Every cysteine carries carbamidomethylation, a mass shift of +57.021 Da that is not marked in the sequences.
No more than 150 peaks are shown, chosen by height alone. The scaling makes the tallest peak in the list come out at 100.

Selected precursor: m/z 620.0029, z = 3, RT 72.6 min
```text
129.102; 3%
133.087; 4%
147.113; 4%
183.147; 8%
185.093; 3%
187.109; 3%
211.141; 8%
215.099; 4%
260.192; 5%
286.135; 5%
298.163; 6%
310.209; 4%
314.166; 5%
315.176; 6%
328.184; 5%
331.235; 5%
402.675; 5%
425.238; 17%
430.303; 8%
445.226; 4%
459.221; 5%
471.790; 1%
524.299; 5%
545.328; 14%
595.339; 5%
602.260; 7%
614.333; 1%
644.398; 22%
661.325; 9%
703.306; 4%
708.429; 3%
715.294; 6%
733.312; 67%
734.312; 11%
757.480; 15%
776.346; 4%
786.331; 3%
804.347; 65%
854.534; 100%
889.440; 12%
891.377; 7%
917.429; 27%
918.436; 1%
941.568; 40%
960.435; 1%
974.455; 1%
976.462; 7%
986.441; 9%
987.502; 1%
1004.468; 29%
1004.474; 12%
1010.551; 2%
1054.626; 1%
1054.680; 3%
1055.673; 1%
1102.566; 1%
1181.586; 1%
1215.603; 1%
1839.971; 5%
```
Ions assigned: y1 = 147.113, y3 = 331.235, y4 = 430.303, y5 = 545.328, y6 = 644.398, y7 = 757.480, y8 = 854.534, y9 = 941.568, b3 = 315.176, b7 = 733.312, b8 = 804.347, b8++ = 402.675, b9 = 917.429, b9++ = 459.221, b10 = 1004.468, y1-H2O = 129.102, b7-H2O = 715.294, b8-H2O = 786.331, b10-H2O = 986.441, a9 = 889.440, a10 = 976.462, parent-NH3+++ = 614.333, int. SP = 185.093, int. LVD = 328.184, int. PLVD = 425.238, b7 M+1 = 734.312, b9 M+1 = 918.436
Match: TGRESSDALSPLVDVALK
Estimated confidence: 99%
Lower-ranked matches: -
Modified residues: none
Calculated monoisotopic mass: 1856.9844 Da

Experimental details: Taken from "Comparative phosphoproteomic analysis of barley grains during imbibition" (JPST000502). The study asks how after-ripening, which reduces grain dormancy, changes phosphosignaling in barley embryos during water imbibition. Freshly harvested and after-ripened half-grains were imbibed for 0, 1, 3 and 10 h, and the phosphoproteomes of the dissected embryos were compared. Recorded for this sample: organism: Hordeum vulgare; strain: Golden Promise; material: embryo; extract: phosphopeptide enrichment (HAMMOC, titania). Digestion protease: trypsin. Acquisition was done on TripleTOF 5600.